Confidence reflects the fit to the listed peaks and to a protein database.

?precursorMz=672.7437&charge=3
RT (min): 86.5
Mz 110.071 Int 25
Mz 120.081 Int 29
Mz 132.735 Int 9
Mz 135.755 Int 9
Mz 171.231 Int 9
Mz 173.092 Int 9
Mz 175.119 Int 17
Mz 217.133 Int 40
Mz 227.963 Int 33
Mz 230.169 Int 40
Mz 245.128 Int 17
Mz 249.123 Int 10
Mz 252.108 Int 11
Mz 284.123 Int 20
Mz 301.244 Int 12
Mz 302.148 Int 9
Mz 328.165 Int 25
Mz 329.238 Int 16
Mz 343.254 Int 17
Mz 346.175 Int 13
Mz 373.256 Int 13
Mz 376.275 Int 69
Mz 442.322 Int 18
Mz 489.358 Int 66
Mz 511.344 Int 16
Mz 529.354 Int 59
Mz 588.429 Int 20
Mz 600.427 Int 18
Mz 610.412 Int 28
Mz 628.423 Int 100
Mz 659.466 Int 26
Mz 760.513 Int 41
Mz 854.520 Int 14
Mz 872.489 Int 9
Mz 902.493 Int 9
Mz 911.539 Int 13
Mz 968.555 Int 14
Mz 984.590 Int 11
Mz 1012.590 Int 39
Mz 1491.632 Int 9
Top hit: (+229.16)-VLSVPEGTPFTAVLK(+229.16)
Confidence in the match: 99%
Runners-up: none found
Modified residues: a TMT 6/10/11-plex tag on the N-terminus and a TMT 6/10/11-plex tag on K15
Elemental formula: C89[13C]8H160N18[15N]2O25
Calculated monoisotopic mass: 2015.2073 Da
Precursor mass error: +1.0 ppm
Protein match: Ubiquitin-fold modifier 1 (Ufm1, A8DYH2)
Residues: 20-34
Organism: Drosophila melanogaster
Observed mass: 2015.209 Da
Interpreted peaks: 120.081 imm. F, 173.092 int. TA, 217.133 int. PF-28, 230.169 intact tag, 245.128 int. PF, 249.123 int. FT, 284.123 int. PEG, 301.244 a1, 328.165 int. TPF-18, 329.238 b1, 346.175 int. TPF, 376.275 y1, 442.322 b2, 489.358 y2, 511.344 b3-18, 529.354 b3, 588.429 y3, 600.427 a4, 610.412 b4-18, 628.423 b4, 659.466 y4, 760.513 y5, 854.520 b6, 911.539 b7, 984.590 a8, 1012.590 b8

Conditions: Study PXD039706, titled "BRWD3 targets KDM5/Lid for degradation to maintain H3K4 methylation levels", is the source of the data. Taxon: Drosophila melanogaster. Proteolytic enzyme: trypsin. The peptide ions were fragmented by HCD; the mass spectrometer was Orbitrap Fusion.